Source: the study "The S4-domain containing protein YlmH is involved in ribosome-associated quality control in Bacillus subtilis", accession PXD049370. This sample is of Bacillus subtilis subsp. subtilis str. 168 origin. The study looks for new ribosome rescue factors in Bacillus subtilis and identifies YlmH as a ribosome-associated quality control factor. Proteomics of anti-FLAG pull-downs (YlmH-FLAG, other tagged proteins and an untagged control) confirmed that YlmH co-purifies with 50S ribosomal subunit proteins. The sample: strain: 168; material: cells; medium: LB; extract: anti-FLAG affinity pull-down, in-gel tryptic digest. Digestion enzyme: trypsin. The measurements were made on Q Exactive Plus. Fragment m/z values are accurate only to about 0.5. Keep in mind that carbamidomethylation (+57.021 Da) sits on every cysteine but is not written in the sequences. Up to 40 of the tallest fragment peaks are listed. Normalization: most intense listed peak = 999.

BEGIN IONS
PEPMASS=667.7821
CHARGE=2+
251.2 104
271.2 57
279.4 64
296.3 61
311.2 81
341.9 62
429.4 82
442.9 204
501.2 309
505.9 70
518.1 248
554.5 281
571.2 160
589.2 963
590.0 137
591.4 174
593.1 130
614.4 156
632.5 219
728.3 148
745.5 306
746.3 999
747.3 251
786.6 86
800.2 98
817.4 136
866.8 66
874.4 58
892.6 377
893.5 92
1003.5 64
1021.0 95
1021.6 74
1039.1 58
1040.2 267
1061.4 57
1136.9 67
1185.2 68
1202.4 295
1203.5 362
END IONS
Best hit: LAM(+15.99)DAASSEFYN (high, 99%)
Modified residues: oxidation on M3
Formula: C57H83N13O22S
Theoretical neutral mass: 1333.5496 Da
Precursor mass error: +0.0 ppm
Intensity explained: 54%
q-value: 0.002
Protein match: Enolase (eno, P37869)
Residues: 239-250
Species: Bacillus subtilis
Termini: one end was not made by the enzyme
Order not fixed by the main ion series: L1-M3, D4-A5, S7-E9, F10-Y11
Interpreted peaks:
y3 442.9
b5 518.1
b6-H2O 571.2
b6 589.2
y6-H2O 728.3
y6 746.3
y6 M+1 747.3
y7-NH3 800.2
y7 817.4
b9-H2O 874.4
b9 892.6
b9 M+1 893.5
y9 1003.5
b11 1202.4